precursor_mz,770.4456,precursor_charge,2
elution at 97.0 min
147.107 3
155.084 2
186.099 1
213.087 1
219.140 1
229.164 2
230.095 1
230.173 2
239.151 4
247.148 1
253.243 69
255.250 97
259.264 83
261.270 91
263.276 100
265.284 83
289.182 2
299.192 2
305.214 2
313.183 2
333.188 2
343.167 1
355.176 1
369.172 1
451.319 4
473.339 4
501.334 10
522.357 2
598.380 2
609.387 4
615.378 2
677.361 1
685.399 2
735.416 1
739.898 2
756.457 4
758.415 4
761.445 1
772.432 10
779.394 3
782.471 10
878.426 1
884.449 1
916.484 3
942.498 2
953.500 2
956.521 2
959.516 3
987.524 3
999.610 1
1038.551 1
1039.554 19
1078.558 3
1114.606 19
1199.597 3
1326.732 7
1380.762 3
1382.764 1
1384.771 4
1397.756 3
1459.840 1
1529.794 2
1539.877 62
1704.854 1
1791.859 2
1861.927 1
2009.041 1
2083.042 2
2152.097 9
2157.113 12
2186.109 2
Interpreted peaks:
1539.877 prec+
1039.554 y6+
782.471 y4+
501.334 b2+
473.339 a2+
451.319 y1+
758.415 b4+
942.498 b6+
305.214 tag ion
761.445 prec-H2O++
Suggested sequence: (tmtpro)-PVPC(cam)PSFK(tmtpro)
Chance of being right: 65%
Close rivals: another sequence or form (35%)
Measured neutral mass: 1538.877 Da

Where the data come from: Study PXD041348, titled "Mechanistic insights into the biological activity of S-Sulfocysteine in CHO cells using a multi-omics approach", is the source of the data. The sample originates from Cricetulus griseus. The sample: run type: fraction series; strain: CHO-K1 GS; material: cells; extract: tryptic peptides, high pH reversed-phase fraction; fraction: fraction 4. The proteins were cleaved with trypsin. What were the spectra measured on? timsTOF Pro.